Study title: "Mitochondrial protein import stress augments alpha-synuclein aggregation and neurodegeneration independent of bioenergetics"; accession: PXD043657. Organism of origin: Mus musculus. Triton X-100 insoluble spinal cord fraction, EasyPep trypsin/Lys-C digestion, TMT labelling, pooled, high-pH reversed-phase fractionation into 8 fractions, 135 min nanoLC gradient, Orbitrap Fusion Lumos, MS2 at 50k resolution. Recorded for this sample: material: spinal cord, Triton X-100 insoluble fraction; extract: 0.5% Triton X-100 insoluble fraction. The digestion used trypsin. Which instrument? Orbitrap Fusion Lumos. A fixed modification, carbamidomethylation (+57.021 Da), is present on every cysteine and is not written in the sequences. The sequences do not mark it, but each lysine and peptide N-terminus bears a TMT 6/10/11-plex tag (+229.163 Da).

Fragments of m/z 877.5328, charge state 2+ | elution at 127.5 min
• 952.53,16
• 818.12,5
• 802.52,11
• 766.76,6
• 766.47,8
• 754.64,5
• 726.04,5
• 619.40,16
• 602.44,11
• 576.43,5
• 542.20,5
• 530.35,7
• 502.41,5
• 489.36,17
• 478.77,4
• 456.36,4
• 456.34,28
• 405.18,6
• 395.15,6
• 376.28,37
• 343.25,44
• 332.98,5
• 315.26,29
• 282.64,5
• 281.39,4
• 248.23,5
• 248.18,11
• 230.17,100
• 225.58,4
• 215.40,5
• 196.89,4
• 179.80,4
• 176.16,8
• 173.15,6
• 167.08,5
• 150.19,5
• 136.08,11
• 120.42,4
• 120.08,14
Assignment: IIYFADAELLK (0.99)
Mass error: +4.5 ppm | Cleavages seen: 8 of 10 | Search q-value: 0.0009 | Observed mass: 1753.051 Da | Residues whose order the peaks leave open: A5-D6, A7-E8
Fragment annotation: 120.08 is Imm-F, 136.08 is Imm-Y, 230.17 is whole tag, 315.26 is a1, 343.25 is b1, 376.28 is y1, 405.18 is internal FADA, 456.34 is b2, 489.36 is y2, 602.44 is y3, 619.40 is b3, 766.47 is b4, 802.52 is y5, 952.53 is b6